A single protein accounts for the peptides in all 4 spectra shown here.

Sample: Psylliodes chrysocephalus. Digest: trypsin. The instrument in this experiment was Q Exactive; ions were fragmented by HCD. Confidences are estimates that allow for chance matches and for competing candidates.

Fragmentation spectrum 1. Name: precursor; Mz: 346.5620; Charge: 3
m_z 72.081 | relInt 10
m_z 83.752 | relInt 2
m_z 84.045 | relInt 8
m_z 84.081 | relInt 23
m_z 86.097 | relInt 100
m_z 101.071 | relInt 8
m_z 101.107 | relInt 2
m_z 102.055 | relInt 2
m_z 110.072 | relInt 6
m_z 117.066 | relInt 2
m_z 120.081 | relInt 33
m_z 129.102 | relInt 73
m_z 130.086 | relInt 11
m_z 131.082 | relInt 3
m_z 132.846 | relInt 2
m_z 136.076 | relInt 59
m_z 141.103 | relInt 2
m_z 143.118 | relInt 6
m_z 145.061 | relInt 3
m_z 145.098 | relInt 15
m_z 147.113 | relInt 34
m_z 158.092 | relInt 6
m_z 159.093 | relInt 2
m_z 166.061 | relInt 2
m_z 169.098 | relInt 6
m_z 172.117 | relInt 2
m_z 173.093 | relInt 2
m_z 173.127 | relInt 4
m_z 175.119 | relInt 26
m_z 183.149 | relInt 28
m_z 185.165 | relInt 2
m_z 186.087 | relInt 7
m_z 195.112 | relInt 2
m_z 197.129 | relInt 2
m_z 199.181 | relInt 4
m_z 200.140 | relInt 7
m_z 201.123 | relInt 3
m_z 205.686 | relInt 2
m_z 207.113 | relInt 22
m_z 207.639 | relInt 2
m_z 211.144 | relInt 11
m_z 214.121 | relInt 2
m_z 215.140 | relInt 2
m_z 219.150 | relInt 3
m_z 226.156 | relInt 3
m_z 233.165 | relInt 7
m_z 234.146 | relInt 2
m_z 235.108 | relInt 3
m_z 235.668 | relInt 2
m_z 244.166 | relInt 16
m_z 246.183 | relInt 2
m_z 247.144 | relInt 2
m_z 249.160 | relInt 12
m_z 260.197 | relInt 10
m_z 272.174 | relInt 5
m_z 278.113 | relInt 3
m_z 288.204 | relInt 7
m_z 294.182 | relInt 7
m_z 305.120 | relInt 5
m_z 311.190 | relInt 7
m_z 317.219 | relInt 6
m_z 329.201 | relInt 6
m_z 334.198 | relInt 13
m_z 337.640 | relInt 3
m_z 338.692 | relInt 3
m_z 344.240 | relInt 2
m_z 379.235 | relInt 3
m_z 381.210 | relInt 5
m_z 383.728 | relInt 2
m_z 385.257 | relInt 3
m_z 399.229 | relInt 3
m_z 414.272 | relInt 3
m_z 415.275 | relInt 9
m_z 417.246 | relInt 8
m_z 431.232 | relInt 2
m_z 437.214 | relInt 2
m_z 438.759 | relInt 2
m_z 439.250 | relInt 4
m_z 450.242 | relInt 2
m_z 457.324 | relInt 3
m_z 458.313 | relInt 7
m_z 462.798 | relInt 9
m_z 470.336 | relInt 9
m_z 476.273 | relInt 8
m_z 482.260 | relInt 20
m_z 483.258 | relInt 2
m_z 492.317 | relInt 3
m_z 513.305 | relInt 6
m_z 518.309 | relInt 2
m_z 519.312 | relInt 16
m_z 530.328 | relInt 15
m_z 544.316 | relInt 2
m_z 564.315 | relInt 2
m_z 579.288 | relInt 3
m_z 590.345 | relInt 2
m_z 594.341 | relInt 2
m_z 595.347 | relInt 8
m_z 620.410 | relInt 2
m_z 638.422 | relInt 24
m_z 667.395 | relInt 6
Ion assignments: 147.113: y1 +K, 260.197: y2 +I, 470.336: y4 +PI, 235.668: y4²⁺, 638.422: y6 +PA, 462.798: y9²⁺ +SAK, 201.123: b2 +IS, 249.160: b5²⁺ +AKP, 129.102: y1-H2O, 130.086: y1-NH3, 173.127: a2, 244.166: a3, 379.235: PAPI internal, 492.317: PAPII internal, 84.081: Imm-K-NH3, 86.097: Imm-L/I, 101.107: Imm-K
Suggested sequence: ISAKPAPIIK [0.99]

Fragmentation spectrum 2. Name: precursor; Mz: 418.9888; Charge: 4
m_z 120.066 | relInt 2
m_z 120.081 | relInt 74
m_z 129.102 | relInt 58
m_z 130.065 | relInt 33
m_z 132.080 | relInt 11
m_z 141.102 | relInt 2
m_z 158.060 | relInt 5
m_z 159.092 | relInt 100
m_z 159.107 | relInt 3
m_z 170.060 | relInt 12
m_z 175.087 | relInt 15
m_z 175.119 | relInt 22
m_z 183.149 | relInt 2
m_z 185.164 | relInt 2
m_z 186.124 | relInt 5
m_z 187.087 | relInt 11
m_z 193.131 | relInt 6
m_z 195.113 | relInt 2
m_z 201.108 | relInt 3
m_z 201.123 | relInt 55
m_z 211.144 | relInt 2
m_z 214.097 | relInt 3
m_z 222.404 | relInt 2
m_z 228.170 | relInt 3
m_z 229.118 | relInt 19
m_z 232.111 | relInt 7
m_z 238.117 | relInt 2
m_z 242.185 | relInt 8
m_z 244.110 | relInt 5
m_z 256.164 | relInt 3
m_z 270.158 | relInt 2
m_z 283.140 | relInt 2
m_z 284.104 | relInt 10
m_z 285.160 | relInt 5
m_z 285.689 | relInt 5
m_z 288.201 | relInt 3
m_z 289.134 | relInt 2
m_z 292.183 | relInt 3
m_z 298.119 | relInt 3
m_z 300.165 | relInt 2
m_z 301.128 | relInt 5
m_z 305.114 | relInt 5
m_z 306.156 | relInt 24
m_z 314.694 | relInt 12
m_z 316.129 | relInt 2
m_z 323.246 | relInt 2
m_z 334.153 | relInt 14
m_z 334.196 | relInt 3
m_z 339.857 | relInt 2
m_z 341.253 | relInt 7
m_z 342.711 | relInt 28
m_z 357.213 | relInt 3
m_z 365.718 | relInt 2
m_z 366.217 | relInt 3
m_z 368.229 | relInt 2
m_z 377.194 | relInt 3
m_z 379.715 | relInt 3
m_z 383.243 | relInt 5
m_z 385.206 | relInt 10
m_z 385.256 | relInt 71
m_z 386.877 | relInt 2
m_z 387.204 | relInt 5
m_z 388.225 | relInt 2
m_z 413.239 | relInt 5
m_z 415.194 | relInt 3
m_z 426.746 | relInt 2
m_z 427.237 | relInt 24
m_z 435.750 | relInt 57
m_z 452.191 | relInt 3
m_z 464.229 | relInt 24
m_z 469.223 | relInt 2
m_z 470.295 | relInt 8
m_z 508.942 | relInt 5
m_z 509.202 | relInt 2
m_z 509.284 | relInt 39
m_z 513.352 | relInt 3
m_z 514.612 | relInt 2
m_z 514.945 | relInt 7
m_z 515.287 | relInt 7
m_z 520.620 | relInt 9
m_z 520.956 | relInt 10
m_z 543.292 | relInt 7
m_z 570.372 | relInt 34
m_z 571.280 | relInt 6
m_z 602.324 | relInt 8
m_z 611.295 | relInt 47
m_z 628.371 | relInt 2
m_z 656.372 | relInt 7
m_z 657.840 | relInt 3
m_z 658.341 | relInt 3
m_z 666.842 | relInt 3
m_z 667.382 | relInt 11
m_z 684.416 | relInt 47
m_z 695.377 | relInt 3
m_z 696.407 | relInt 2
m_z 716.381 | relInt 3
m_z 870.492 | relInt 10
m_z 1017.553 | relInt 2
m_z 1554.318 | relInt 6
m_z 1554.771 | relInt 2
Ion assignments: 175.119: y1 +R, 288.201: y2 +L, 385.256: y3 +P, 193.131: y3²⁺, 513.352: y4 +K, 570.372: y5 +G, 285.689: y5²⁺, 684.416: y6 +N, 342.711: y6²⁺, 870.492: y7 +W, 435.750: y7²⁺, 1017.553: y8 +F, 509.284: y8²⁺, 339.857: y8³⁺, 602.324: y9²⁺ +W, 666.842: y10²⁺ +E, 716.381: y11²⁺ +V, 520.620: y12³⁺ +K, 242.185: b2 +LK, 341.253: b3 +V, 470.295: b4 +E, 656.372: b5 +W, 368.229: y3-NH3, 667.382: y6-NH3, 334.196: y6-NH3²⁺, 427.237: y7-NH3²⁺, 657.840: y10-H2O²⁺, 658.341: y10-NH3²⁺, 323.246: b3-H2O, 183.149: PL-CO internal, 186.124: GK internal, 201.123: VE-CO internal, 211.144: PL internal, 228.170: KV internal, 229.118: VE internal, 298.119: EW-H2O internal, 300.165: NGK internal, 301.128: WN internal, 316.129: EW internal, 334.153: WF internal, 357.213: KVE internal, 415.194: VEW internal, 543.292: KVEW internal, 120.081: Imm-F, 159.092: Imm-W, 520.956: y12³⁺ isotope
Suggested sequence: LKVEWFWNGKPLR [0.99]

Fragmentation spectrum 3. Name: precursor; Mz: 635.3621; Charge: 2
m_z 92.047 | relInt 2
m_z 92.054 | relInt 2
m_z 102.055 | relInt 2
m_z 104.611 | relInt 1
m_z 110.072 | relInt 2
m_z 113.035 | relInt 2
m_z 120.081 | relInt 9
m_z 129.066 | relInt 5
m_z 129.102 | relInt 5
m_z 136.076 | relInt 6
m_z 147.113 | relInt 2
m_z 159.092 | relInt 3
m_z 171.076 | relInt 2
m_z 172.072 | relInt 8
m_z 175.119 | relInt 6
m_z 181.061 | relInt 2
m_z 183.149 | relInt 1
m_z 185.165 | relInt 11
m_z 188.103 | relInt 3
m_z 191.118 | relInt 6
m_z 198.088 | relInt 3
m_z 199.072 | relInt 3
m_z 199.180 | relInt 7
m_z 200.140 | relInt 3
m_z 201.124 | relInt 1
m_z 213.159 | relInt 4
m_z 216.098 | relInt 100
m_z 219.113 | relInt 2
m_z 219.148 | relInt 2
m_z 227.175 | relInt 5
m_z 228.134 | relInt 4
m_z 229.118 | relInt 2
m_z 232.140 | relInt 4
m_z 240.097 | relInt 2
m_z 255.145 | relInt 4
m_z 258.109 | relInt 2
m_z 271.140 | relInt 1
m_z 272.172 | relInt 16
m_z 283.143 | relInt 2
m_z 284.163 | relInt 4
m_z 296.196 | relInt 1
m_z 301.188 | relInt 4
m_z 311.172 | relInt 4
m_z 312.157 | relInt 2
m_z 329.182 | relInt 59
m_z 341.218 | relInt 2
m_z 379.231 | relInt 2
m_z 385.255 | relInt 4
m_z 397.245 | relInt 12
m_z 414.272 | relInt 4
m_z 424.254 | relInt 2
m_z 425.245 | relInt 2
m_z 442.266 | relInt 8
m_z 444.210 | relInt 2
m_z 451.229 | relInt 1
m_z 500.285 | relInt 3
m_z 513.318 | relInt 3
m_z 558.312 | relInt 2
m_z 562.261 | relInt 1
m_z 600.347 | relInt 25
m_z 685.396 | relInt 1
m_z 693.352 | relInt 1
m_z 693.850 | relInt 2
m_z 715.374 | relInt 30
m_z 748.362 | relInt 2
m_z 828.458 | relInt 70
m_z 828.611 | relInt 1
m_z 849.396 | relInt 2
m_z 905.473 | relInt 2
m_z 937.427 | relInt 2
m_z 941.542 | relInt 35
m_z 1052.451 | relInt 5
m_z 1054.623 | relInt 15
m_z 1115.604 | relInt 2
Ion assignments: 175.119: y1 +R, 272.172: y2 +P, 385.255: y3 +L, 513.318: y4 +Q, 600.347: y5 +S, 715.374: y6 +D, 828.458: y7 +L, 941.542: y8 +I, 1054.623: y9 +L, 216.098: b2 +TN, 329.182: b3 +L, 442.266: b4 +I, 255.145: y2-NH3, 198.088: b2-H2O, 199.072: b2-NH3, 311.172: b3-H2O, 312.157: b3-NH3, 424.254: b4-H2O, 188.103: a2, 301.188: a3, 414.272: a4, 199.180: LI-CO internal, 200.140: NL-CO internal, 201.124: LD-CO internal, 227.175: LI internal, 228.134: NL internal, 229.118: LD internal, 341.218: NLI internal, 444.210: LDSQ internal
Suggested sequence: TNLILDSQLPR [0.99]

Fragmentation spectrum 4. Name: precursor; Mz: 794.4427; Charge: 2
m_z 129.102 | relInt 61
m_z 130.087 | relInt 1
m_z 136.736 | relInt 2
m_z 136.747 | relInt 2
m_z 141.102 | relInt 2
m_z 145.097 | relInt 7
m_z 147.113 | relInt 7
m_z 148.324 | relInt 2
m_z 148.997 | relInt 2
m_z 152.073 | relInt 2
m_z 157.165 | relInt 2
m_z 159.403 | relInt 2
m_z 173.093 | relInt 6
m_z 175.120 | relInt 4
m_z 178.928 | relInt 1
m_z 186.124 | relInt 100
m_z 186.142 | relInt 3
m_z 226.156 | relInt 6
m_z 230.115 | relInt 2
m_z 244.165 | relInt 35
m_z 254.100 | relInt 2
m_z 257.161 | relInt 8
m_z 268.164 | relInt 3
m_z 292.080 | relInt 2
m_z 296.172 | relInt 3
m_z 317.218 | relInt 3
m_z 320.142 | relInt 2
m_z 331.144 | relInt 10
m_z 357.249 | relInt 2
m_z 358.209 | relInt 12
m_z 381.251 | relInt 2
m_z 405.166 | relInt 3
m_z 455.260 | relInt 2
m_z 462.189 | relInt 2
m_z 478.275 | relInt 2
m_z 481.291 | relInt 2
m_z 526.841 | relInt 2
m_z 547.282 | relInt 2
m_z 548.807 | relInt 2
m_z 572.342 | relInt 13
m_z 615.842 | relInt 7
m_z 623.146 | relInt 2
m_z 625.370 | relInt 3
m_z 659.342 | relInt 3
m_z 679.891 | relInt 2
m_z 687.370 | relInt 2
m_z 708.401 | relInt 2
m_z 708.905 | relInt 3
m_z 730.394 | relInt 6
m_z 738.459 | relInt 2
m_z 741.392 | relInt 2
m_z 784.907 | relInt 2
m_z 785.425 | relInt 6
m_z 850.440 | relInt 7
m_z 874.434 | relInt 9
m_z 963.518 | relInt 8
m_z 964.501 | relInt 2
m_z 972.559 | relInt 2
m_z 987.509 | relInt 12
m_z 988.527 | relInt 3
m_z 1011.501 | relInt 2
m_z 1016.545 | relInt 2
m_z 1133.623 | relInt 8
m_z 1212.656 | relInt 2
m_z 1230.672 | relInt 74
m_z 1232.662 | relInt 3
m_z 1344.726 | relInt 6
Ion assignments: 147.113: y1 +K, 244.165: y2 +P, 357.249: y3 +L, 572.342: y5 +SQ, 687.370: y6 +D, 850.440: y7 +Y, 963.518: y8 +I, 1133.623: y10 +GI, 1230.672: y11 +P, 615.842: y11²⁺, 679.891: y12²⁺ +K, 708.401: y13²⁺ +G, 173.093: b2 +TA, 230.115: b3 +G, 358.209: b4 +K, 455.260: b5 +P, 625.370: b7 +GI, 738.459: b8 +I, 1016.545: b10 +YD, 1344.726: b13 +SQL, 129.102: y1-H2O, 130.087: y1-NH3, 226.156: y2-H2O, 1212.656: y11-H2O, 145.097: a2, 186.124: GK internal, 257.161: AGK internal, 381.251: PGII internal, 659.342: PGIIYD internal, 708.905: y13²⁺ isotope
Suggested sequence: TAGKPGIIYDSQLPK [0.99]

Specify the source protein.
Titin (PSYICH_LOCUS13344, A0A9P0D1M7).